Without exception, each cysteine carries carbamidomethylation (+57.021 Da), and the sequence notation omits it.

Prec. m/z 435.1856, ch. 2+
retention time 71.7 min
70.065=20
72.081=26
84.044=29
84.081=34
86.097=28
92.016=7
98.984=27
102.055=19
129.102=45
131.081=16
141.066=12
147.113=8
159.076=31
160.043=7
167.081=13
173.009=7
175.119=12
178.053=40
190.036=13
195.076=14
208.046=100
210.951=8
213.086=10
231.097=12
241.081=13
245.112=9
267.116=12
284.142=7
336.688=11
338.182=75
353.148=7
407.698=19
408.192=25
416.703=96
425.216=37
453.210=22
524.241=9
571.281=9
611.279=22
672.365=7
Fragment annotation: 175.119 [y1], 338.182 [y2], 453.210 [y3], 524.241 [y4], 611.279 [y5], 241.081 [b2-18], 102.055 [a1], 231.097 [a2], 84.044 [imm. E-18]
Match: EESADYR [almost certain]
Molecular formula: C35H52N10O16 | Monoisotopic mass: 868.3563 Da | Mass error: +0.4 ppm | Bonds covered: 5 of 6 | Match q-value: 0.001 | From protein: Aspartyl/glutamyl-tRNA(Asn/Gln) amidotransferase subunit B (gatB, O25372) | Residues: 265-271 | Neutral mass: 868.357 Da

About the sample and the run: Sample details: organism: Helicobacter pylori. For digestion, trypsin was used.